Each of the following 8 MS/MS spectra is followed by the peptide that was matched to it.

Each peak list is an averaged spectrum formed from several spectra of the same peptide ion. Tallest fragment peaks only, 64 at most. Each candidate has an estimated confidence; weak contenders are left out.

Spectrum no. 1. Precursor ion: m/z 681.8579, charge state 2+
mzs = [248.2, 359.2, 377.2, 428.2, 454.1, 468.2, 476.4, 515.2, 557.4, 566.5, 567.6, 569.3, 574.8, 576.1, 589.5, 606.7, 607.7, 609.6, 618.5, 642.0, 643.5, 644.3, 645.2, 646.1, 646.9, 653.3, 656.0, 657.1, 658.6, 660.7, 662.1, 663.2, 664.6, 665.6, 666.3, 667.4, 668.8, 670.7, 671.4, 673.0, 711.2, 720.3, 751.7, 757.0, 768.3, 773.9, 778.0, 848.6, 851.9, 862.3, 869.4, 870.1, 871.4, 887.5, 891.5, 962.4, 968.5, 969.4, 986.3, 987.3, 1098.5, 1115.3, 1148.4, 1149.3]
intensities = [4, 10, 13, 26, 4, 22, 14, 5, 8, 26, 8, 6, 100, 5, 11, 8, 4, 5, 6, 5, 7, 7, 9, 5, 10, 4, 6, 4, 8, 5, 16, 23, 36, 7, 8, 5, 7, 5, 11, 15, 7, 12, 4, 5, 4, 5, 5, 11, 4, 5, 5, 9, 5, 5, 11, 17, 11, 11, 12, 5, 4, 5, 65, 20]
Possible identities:
#1 TIWNQMLVETK - firm
Peak annotations: y9 2+ (574.8) | y9 (1148.4) | y9 isotope (1149.3) | y8 (962.4) | precursor-H2O 2+ (673.0) | y4 (476.4) | y3 (377.2) | y6 (720.3) | b8 (986.3) | b8-H2O (968.5) | y7 (848.6) | y5 (589.5) | y3-H2O (359.2) | b8 isotope (987.3) | b4 (515.2) | b7 (887.5) | b7-H2O (869.4) | y2 (248.2) | b9-NH3 (1098.5)

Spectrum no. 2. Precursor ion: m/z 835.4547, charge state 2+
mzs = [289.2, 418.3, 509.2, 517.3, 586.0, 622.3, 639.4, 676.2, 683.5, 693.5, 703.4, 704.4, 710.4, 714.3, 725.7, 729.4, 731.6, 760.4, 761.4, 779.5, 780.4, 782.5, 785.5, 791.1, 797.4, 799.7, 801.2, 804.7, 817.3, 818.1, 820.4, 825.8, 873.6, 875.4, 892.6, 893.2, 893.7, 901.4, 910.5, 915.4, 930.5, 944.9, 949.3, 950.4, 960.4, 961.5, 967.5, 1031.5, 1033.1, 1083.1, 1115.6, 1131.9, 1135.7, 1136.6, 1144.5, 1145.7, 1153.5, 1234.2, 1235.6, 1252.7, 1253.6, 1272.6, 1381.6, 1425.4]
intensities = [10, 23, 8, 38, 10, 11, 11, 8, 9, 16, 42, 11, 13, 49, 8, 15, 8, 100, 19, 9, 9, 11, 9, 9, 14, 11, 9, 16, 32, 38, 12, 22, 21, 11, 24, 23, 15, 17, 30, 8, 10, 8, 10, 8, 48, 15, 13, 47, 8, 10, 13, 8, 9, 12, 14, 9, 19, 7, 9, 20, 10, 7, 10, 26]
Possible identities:
#1 VLNAQLASLGWVENR - firm
Peak annotations: y6 (760.4) | y8 (960.4) | y9 (1031.5) | y5 (703.4) | y4 (517.3) | b9 (910.5) | b9-H2O (892.6) | y3 (418.3) | y7 (873.6) | b12 (1252.7) | b11 (1153.5) | y6 isotope (761.4) | y8 isotope (961.5) | y13 2+ (729.4) | b8 (797.4) | y10 (1144.5) | b10 (967.5) | b7 (710.4) | b11-NH3 (1136.6) | y5 isotope (704.4) | b6-NH3 (622.3) | b6 (639.4) | y2 (289.2) | b13 (1381.6) | b12 isotope (1253.6) | b11-H2O (1135.7) | b12-NH3 (1235.6) | y10 isotope (1145.7) | b8-H2O (779.5) | b5-NH3 (509.2) | y11 (1272.6)

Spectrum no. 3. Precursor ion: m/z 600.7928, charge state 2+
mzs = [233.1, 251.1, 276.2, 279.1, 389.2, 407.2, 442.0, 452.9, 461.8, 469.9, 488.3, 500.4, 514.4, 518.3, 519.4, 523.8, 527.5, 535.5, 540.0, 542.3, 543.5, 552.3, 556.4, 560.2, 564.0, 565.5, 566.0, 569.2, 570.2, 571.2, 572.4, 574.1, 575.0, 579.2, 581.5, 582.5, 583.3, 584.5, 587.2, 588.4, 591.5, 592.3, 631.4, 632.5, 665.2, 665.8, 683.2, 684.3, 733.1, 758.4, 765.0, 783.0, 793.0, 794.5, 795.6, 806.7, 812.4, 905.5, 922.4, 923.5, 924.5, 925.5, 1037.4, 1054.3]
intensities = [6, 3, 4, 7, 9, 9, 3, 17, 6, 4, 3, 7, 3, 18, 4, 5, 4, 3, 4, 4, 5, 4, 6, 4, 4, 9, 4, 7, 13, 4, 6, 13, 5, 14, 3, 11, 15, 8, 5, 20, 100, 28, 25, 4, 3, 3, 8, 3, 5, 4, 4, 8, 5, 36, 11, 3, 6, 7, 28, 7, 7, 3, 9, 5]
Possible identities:
#1 YDQYLELEK - firm
Peak annotations: precursor-H2O 2+ (591.5) | y6 (794.5) | y7 (922.4) | y5 (631.4) | y4 (518.3) | y7-H2O 2+ (452.9) | b4 (570.2) | y6 isotope (795.6) | b3 (407.2) | y3 (389.2) | b8-NH3 or y8 (1037.4) | b5 (683.2) | b2 (279.1) | y7 isotope (923.5) | y7-NH3 (905.5) | b6 (812.4) | y2 (276.2) | y5 isotope (632.5) | b4 isotope (571.2) | b4-H2O (552.3) | a2 (251.1) | b5 isotope (684.3) | b5-H2O (665.2)

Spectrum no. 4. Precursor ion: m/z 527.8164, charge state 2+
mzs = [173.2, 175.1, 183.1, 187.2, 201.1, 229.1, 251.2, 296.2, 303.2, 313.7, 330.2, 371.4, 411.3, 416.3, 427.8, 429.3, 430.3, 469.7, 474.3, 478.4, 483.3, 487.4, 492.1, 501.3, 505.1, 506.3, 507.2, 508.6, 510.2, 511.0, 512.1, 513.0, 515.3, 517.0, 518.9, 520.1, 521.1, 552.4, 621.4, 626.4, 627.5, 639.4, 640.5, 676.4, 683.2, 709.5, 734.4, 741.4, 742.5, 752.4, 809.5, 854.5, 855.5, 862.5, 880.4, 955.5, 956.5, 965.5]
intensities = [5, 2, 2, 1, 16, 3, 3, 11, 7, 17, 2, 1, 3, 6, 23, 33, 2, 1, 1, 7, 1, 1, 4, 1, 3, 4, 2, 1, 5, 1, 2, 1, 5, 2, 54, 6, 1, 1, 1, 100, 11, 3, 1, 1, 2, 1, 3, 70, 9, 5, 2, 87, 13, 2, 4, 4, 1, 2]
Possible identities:
#1 VTIDPLLQR - firm
Peak annotations: y5 (626.4) | y7 (854.5) | y6 (741.4) | precursor-H2O 2+ (518.9) | b4 (429.3) | y7 2+ (427.8) | y5 2+ (313.7) | b2 (201.1) | y7 isotope (855.5) | b3-H2O (296.2) | y5 isotope (627.5) | y6 isotope (742.5) | y8 2+ (478.4) | y2 (303.2) | y3 (416.3) | b7 (752.4) | a2 (173.2) | y8 (955.5) | b8 (880.4) | b4-H2O (411.3) | b6 (639.4) | b7-H2O (734.4) | b2-H2O (183.1) | b4 isotope (430.3) | y1 (175.1) | y8 isotope (956.5) | b6 isotope (640.5)

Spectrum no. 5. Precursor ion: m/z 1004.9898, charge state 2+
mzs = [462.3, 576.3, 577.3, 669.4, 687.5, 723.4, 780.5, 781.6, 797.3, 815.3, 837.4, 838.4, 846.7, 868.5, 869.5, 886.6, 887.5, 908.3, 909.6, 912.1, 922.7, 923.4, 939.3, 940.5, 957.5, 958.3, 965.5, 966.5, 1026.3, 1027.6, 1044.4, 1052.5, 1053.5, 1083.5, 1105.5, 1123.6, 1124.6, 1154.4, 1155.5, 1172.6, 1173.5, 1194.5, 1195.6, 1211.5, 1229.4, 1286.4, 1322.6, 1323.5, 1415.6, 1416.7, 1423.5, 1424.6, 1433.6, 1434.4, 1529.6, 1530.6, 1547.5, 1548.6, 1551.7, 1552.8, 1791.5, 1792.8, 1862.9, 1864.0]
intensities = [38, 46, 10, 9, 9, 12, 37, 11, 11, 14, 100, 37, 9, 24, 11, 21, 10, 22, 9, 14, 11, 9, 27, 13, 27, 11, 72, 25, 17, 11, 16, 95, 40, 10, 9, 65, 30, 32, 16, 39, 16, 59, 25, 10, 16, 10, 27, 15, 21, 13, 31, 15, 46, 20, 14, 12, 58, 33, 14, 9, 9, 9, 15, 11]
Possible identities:
#1 SVEAAQTQAASGAGGFNPFAK - firm
Peak annotations: y8 (837.4) | y11 (1052.5) | y10 (965.5) | y12 (1123.6) | y13 (1194.5) | b17 (1547.5) | y5 (576.3) | b16 (1433.6) | y11 isotope (1053.5) | b13 (1172.6) | y4 (462.3) | y7 (780.5) | y8 isotope (838.4) | b17 isotope (1548.6) | b13-H2O (1154.4) | y15 (1423.5) | y12 isotope (1124.6) | b10-H2O (939.3) | b10 (957.5) | y14 (1322.6) | y13 isotope (1195.6) | y10 isotope (966.5) | b9-H2O (868.5) | y9 (908.3) | b9 (886.6) | b16-H2O (1415.6) | b16 isotope (1434.4) | b11 (1044.4) | b13 isotope (1173.5) | b14 (1229.4) | y14 isotope (1323.5) | b20 (1862.9) | y15 isotope (1424.6) | y16 (1551.7) | b8 (815.3) | y19 2+ (912.1) | b17-H2O (1529.6) | b16-H2O isotope (1416.7) | b17-H2O isotope (1530.6) | y6 (723.4) | y7 isotope (781.6) | b20 isotope (1864.0) | b8-H2O (797.3) | b11-NH3 (1027.6) | y5 isotope (577.3) | b15 (1286.4) | b12-H2O (1083.5) | b9 isotope (887.5) | b14-H2O (1211.5) | b7-H2O (669.4) | y16 isotope (1552.8) | b7 (687.5) | y12-H2O (1105.5)

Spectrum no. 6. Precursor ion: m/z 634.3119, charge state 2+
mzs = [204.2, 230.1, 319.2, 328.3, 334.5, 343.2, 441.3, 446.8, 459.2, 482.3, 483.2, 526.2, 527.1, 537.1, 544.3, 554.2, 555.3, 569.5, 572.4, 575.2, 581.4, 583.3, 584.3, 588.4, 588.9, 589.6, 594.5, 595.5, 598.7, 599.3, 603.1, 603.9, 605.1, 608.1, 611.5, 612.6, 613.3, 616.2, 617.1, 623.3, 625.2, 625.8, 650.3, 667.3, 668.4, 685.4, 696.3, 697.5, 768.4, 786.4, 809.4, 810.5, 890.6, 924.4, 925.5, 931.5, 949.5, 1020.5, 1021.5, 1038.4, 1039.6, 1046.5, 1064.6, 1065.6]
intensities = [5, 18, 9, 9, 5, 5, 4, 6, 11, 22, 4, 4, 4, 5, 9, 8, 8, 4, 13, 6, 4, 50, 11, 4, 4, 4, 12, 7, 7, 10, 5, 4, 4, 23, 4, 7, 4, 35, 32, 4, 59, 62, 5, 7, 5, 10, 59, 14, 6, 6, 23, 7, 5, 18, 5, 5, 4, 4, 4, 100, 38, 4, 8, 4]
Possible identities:
#1 TQNDILTYDGK - firm
Peak annotations: y9 (1038.4) | precursor-H2O 2+ (625.8) | y6 (696.3) | y5 (583.3) | y9 isotope (1039.6) | y7 (809.4) | y4 (482.3) | b2 (230.1) | y8 (924.4) | b5 (572.4) | b4 (459.2) | y5 isotope (584.3) | b6 (685.4) | a5 (544.3) | y3 (319.2) | b9 (1064.6) | b5-H2O (554.2) | b6-H2O (667.3) | y7 isotope (810.5) | b7 (786.4) | b7-H2O (768.4) | y8 isotope (925.5) | y2 (204.2) | b8-H2O (931.5) | b8 (949.5) | b4-H2O (441.3) | y9-NH3 (1021.5) | y4 isotope (483.2) | b9 isotope (1065.6) | b9-H2O (1046.5) | y9-H2O (1020.5)

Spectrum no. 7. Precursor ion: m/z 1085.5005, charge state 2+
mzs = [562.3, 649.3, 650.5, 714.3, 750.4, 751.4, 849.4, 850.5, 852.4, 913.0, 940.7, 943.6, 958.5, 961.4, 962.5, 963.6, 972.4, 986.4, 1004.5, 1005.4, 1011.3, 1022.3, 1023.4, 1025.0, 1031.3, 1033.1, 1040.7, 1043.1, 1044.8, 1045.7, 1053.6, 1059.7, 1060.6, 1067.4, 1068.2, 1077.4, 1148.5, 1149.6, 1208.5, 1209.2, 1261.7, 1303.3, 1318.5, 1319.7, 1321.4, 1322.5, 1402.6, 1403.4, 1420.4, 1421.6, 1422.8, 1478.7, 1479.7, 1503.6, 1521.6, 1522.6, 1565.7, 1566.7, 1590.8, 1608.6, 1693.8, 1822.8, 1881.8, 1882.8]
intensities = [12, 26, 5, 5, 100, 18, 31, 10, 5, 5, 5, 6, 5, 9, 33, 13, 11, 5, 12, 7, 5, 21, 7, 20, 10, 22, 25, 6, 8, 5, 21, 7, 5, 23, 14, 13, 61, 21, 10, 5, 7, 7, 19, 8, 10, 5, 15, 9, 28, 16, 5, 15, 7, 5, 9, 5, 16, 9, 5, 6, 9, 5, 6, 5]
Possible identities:
#1 TM(ox)VEQSC(cam)GIADLVTSC(cam)LGGR - firm
Peak annotations: y7 (750.4) | y11 (1148.5) | y9 (962.5) | y8 (849.4) | y6 (649.3) | y11 isotope (1149.6) | b9 (1022.3) | y13 (1318.5) | y7 isotope (751.4) | y15 (1565.7) | b13-H2O (1402.6) | y14 (1478.7) | y9 isotope (963.6) | b9-H2O (1004.5) | y5 (562.3) | y8 isotope (850.5) | b11 (1208.5) | b12 (1321.4) | b13-H2O isotope (1403.4) | y15 isotope (1566.7) | y16 (1693.8) | y18 2+ (961.4) | b14 (1521.6) | y13 isotope (1319.7) | b9 isotope (1023.4) | y12 (1261.7) | y14 isotope (1479.7) | b15 (1608.6) | b17 (1881.8) | y17 (1822.8) | b14-H2O (1503.6) | b7 (852.4) | b17 isotope (1882.8) | b15-H2O (1590.8) | b12 isotope (1322.5) | b14 isotope (1522.6)

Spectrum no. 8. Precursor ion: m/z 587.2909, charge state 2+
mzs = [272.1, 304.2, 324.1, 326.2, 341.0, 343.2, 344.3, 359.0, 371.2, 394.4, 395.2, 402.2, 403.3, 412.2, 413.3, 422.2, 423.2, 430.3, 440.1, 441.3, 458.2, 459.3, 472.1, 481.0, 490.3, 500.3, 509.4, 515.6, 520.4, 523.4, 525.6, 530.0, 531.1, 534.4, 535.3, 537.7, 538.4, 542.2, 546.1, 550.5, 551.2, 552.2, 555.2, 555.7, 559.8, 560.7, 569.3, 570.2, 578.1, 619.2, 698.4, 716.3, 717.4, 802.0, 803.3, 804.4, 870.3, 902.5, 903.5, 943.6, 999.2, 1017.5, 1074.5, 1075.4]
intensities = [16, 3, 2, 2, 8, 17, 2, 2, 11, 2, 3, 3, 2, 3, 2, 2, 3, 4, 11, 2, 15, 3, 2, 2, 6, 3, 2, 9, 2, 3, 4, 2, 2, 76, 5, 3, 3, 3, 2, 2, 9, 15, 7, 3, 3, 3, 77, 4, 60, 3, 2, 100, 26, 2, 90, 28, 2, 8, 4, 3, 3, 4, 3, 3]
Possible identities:
#1 VGDVSPESVER - firm
Peak annotations: y6 (716.3) | y7 (803.3) | precursor-H2O 2+ (578.1) | y7 isotope (804.4) | y6 isotope (717.4) | a4 (343.2) | b3 (272.1) | b5 (458.2) | b5-H2O (440.1) | b4 (371.2) | y8 (902.5) | b6 (555.2) | y4 (490.3) | y8 isotope (903.5) | y9 (1017.5) | y10 (1074.5) | b5 isotope (459.3) | y2 (304.2) | y7 2+ (402.2) | y10 2+ (537.7) | y5 (619.2) | y10 isotope (1075.4) | b5-H2O isotope (441.3) | y6-H2O (698.4) | b9 (870.3)

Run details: The sample was prepared from Schizosaccharomyces pombe. The data were collected using CID fragmentation. Expect fragment mass errors of up to 0.5 m/z.